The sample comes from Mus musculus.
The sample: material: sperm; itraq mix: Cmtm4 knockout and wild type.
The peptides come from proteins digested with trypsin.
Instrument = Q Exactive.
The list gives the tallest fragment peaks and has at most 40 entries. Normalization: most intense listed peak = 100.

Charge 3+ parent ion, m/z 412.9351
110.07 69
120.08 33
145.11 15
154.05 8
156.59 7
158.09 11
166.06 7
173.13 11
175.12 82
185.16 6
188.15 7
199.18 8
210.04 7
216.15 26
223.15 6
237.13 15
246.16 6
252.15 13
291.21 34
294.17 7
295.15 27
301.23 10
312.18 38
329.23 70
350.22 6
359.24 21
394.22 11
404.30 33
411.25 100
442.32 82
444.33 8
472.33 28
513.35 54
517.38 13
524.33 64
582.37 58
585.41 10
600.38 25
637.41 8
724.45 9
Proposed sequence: (+144.10)-ALLASLIVHR, probability 99%
Intensity explained: 76%
Taxon: Mus musculus
Precursor neutral mass: 1235.783 Da
Assigned peaks: y1 (175.12), y2 (312.18), y2^2 (156.59), y3 (411.25), y4 (524.33), y5 (637.41), y6 (724.45), b1 (216.15), b2 (329.23), b3 (442.32), b4 (513.35), b5 (600.38), y1-NH3 (158.09), y2-H2O (294.17), y2-NH3 (295.15), y3-NH3 (394.22), b5-H2O (582.37), a1 (188.15), a2 (301.23), int(VH) (237.13), int(IVH) (350.22), imm. H (110.07), whole tag (145.11)